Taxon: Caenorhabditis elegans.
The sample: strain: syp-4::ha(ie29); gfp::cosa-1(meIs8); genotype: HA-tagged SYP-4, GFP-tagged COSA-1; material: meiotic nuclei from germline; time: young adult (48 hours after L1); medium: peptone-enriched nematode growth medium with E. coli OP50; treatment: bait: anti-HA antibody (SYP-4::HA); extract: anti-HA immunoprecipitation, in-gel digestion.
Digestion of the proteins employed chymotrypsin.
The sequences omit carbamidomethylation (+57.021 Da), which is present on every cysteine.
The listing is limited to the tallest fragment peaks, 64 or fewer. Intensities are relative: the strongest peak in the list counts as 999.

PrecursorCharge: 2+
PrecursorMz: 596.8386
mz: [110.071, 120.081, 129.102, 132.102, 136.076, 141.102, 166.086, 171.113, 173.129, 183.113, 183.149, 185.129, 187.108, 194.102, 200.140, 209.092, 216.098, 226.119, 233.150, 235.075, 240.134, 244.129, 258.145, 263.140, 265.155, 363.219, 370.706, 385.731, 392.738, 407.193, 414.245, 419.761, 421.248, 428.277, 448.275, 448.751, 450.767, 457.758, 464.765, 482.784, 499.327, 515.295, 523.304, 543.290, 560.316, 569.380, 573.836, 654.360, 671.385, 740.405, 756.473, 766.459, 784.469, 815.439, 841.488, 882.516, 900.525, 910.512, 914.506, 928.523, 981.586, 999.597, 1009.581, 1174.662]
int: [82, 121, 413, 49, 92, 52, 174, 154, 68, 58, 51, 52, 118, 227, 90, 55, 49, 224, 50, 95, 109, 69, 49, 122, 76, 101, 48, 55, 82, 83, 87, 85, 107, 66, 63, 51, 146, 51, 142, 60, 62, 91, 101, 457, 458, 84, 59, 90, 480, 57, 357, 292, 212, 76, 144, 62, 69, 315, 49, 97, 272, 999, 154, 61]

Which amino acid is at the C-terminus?
Residue: phenylalanine (F).

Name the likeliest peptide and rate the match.
RGVTEKIGSVF (confident)

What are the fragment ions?
166.086 (y1), 265.155 (y2), 414.245 (b4), 543.290 (b5), 671.385 (b6), 784.469 (b7), 392.738 (b7 2+), 841.488 (b8), 421.248 (b8 2+), 928.523 (b9), 464.765 (b9 2+), 263.140 (b5-H2O 2+), 654.360 (b6-NH3), 766.459 (b7-H2O), 910.512 (b9-H2O), 1009.581 (b10-H2O), 515.295 (a5), 756.473 (a7), 900.525 (a9), 226.119 (internal-GSV-H2O), 240.134 (internal-GVT-H2O), 244.129 (internal-GSV), 258.145 (internal-GVT), 120.081 (imm(F))

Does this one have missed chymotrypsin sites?
None were missed.

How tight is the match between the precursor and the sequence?
Using the theoretical m/z of 596.8379, one obtains an error of +1.2 ppm.